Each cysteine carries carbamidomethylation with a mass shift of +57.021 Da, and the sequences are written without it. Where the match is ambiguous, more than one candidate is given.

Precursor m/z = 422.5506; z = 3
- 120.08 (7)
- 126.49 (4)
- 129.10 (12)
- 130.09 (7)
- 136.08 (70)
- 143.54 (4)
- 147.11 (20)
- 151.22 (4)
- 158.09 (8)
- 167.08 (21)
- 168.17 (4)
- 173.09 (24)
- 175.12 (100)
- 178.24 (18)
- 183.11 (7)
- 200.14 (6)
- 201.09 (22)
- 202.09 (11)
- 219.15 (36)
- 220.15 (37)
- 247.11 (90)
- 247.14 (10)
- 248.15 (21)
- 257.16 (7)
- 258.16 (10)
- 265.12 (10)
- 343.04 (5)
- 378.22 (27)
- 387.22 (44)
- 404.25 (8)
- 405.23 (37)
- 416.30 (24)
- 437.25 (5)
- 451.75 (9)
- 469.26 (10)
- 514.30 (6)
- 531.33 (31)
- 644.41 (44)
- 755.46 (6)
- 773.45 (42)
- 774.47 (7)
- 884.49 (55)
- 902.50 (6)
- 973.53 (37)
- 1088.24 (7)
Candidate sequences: {"EYAEEIDRLK": 0.99}
Elemental formula: C55H88N14O20; Error: +0.0 ppm; Matched intensity: 52%; Bond coverage: 7 of 9; Order not shown by the fragments: E1-Y2, R8-L9
Labelled peaks:
y1	147.11
y3	416.30
y4	531.33
y5	644.41
y6	773.45
y6^2	387.22
y7	902.50
y7^2	451.75
y8	973.53
y1-H2O	129.10
y1-NH3	130.09
y3-NH3^2	200.14
y4-NH3	514.30
y4-H2O^2	257.16
y6-H2O	755.46
y6-H2O^2	378.22
y7-H2O	884.49
a2	265.12
internal AE-CO	173.09
internal AE	201.09
immonium Y	136.08

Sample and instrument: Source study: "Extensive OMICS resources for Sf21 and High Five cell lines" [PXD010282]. Species in the dataset: Spodoptera frugiperda and Trichoplusia ni. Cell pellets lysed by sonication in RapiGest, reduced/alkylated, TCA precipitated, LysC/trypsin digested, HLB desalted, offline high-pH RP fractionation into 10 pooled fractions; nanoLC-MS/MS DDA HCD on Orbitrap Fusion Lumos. Experimental condition: strain: High Five; material: cells; extract: tryptic peptides, high pH reversed-phase prefractionated; method: MaxQuant Andromeda peak list, HCD FTMS. Cleavage enzyme: trypsin. Peaks come from MaxQuant's processed lists, in which most multiply charged fragments are given as 1+.